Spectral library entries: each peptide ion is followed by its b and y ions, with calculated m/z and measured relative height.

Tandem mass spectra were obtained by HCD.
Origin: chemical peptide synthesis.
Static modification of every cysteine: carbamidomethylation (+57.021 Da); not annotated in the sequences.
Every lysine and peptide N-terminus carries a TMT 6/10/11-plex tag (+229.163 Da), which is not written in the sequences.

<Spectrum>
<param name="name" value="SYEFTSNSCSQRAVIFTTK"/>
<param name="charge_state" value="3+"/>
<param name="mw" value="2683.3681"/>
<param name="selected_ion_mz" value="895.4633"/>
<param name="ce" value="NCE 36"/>
<mz>317.2022 376.2757 477.3234 480.2656 578.3711 609.3082 690.4141 725.4395 756.3766 813.9454 838.8804 857.4243 870.9669 914.4828 923.9332 937.5920 944.4563 965.0067 980.4752 1008.6291 1038.5409 1058.4993 1103.0623 1145.5312 1155.0571 1305.5619</mz>
<rel>61 100 39 29 57 69 17 81 40 12 28 38 15 19 16 33 21 32 17 35 50 22 21 18 12 25</rel>
<assignment>"b1" "y1" "y2" "b2" "y3" "b3" "y10^2" "y4" "b4" "y12^2" "b12^2" "b5" "y13^2" "y14^2" "b14^2" "y6" "b6" "y15^2" "b15^2" "y7" "y16^2" "b7" "y17^2" "b8" "b18^2" "b9"</assignment>
</Spectrum>

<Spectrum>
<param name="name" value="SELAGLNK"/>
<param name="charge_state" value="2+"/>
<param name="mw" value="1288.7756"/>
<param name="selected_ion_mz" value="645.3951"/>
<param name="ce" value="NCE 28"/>
<mz>317.2022 376.2757 446.2448 490.3187 559.3289 603.4027 630.3660 660.4242 687.3875 731.4613 800.4716 844.5453 914.5145 973.5880</mz>
<rel>33 46 90 47 71 17 88 100 33 75 31 39 20 15</rel>
<assignment>"b1" "y1" "b2" "y2" "b3" "y3" "b4" "y4" "b5" "y5" "b6" "y6" "b7" "y7"</assignment>
</Spectrum>

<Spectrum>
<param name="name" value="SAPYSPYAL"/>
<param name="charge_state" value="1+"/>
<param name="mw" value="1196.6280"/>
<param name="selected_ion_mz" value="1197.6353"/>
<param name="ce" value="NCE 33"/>
<mz>317.2022 366.2024 388.2393 463.2551 485.2921 550.2871 648.3555 735.3875 810.4033 832.4402 881.4404 995.5035 1066.5406</mz>
<rel>38 3 100 26 11 10 53 84 11 2 4 19 14</rel>
<assignment>"b1" "y3" "b2" "y4" "b3" "y5" "b4" "b5" "y7" "b6" "y8" "b7" "b8"</assignment>
</Spectrum>

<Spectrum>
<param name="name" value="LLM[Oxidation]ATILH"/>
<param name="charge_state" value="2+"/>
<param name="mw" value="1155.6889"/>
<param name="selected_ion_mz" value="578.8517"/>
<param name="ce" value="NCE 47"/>
<mz>156.0768 269.1608 343.2543 456.3383 603.3737 674.4108 775.4586</mz>
<rel>100 11 30 41 16 9 6</rel>
<assignment>"y1" "y2" "b1" "b2" "b3" "b4" "b5"</assignment>
</Spectrum>

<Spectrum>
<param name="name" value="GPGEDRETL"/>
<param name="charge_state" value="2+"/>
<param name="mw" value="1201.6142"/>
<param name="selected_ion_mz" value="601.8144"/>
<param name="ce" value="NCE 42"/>
<mz>132.1019 233.1496 287.1917 362.1922 384.2444 421.2219 441.2659 458.7222 485.7432 518.2933 536.2670 570.3085 633.3203 685.3354 819.3843 916.4371</mz>
<rel>27 32 73 2 5 56 41 2 22 90 17 100 45 87 8 32</rel>
<assignment>"y1" "y2" "b1" "y3" "b2" "b6^2" "b3" "y8^2" "b7^2" "y4" "b8^2" "b4" "y5" "b5" "y7" "y8"</assignment>
</Spectrum>

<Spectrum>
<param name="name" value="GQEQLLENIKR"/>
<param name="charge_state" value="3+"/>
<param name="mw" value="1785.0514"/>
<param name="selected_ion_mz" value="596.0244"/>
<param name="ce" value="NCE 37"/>
<mz>175.1190 266.6920 287.1917 323.2341 380.2556 415.2502 444.7769 501.3189 532.3768 544.2928 557.8609 621.8902 645.4609 672.3514 686.4115 750.4408 759.5038 785.4355 806.4772 888.5464 898.5195 1001.6305 1027.5621 1114.7146 1141.6051 1242.7732 1254.6891 1371.8157</mz>
<rel>61 5 16 5 66 31 6 7 5 57 8 22 3 100 15 12 14 75 65 19 24 19 24 9 13 4 4 3</rel>
<assignment>"y1" "y2^2" "b1" "y3^2" "y4^2" "b2" "y5^2" "y6^2" "y2" "b3" "y7^2" "y8^2" "y3" "b4" "y9^2" "y10^2" "y4" "b5" "b10^2" "y5" "b6" "y6" "b7" "y7" "b8" "y8" "b9" "y9"</assignment>
</Spectrum>

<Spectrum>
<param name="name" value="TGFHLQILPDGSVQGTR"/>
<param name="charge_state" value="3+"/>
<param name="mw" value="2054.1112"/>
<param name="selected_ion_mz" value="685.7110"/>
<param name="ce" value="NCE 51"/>
<mz>175.1190 276.1666 331.2179 333.1881 336.6870 388.2393 393.2290 410.2014 457.2583 461.2467 535.3077 560.3151 672.3667 704.3686 785.4507 819.3955 916.4483</mz>
<rel>12 1 8 3 38 39 3 3 2 2 100 1 21 10 2 2 3</rel>
<assignment>"y1" "y2" "b1" "y3" "b4^2" "b2" "b5^2" "y8^2" "b6^2" "y4" "b3" "y5" "b4" "y7" "b5" "y8" "y9"</assignment>
</Spectrum>

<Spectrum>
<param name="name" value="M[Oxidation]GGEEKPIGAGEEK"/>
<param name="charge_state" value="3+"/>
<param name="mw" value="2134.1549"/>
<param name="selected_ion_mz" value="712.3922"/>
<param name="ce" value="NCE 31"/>
<mz>376.2757 505.3183 553.7994 658.8679 687.3786 691.3824 693.9215 722.8972 758.4427 819.4410 851.4748 879.9855 1029.5778</mz>
<rel>2 1 4 3 2 100 3 1 3 3 1 4 3</rel>
<assignment>"y1" "y2" "b6^2" "b8^2" "b9^2" "y4" "y9^2" "b10^2" "y10^2" "y6" "y12^2" "y13^2" "y8"</assignment>
</Spectrum>

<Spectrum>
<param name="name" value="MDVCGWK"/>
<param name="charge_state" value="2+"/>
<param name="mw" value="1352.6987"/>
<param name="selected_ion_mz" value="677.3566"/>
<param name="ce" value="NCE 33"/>
<mz>361.2107 376.2757 476.2376 562.3550 575.3060 619.3765 735.3367 779.4072 792.3582 878.4756 978.4375 993.5025</mz>
<rel>33 49 100 10 20 22 11 20 8 21 6 11</rel>
<assignment>"b1" "y1" "b2" "y2" "b3" "y3" "b4" "y4" "b5" "y5" "b6" "y6"</assignment>
</Spectrum>